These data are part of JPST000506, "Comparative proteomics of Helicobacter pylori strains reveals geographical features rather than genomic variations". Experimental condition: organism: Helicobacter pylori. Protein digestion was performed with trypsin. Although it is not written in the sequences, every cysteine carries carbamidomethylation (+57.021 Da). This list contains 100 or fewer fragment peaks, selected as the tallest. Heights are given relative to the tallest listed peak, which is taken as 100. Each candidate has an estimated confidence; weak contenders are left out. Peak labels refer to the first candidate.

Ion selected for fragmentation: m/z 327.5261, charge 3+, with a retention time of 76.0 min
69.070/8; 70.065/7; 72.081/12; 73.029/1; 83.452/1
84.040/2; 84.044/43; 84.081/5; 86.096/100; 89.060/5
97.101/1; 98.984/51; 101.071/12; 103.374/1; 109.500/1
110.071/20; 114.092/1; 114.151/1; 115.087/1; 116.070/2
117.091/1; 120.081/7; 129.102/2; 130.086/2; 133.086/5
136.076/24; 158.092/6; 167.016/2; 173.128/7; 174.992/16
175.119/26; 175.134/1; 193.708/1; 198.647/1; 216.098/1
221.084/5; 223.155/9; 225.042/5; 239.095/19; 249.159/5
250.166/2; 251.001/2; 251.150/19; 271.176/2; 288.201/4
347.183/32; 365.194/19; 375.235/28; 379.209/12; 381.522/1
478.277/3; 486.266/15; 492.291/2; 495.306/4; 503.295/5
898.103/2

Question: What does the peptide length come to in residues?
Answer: Peptide length = 8 residues.

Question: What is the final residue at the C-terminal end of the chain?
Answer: R (arginine).

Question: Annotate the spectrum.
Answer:
m/z 175.119: y1
m/z 288.201: y2
m/z 375.235: y3
m/z 503.295: y4
m/z 251.150: b2
m/z 365.194: b3
m/z 478.277: b4
m/z 158.092: y1-NH3
m/z 271.176: y2-NH3
m/z 486.266: y4-NH3
m/z 223.155: a2
m/z 216.098: QS internal
m/z 84.044: Imm-Q-NH3
m/z 86.096: Imm-L/I
m/z 101.071: Imm-Q
m/z 110.071: Imm-H

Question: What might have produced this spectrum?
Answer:
- HLNLQSLR: 0.99

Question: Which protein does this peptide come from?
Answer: Phosphoglucosamine mutase (glmM, P25177, Helicobacter pylori), residues 170 to 177.

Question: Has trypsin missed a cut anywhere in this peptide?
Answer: No site was missed.

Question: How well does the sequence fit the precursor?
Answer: The deviation from the calculated m/z of 327.5260 is +0.2 ppm.

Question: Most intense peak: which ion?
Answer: You are looking at Imm-L/I at m/z 86.096, which corresponds to the immonium ion of leucine or isoleucine.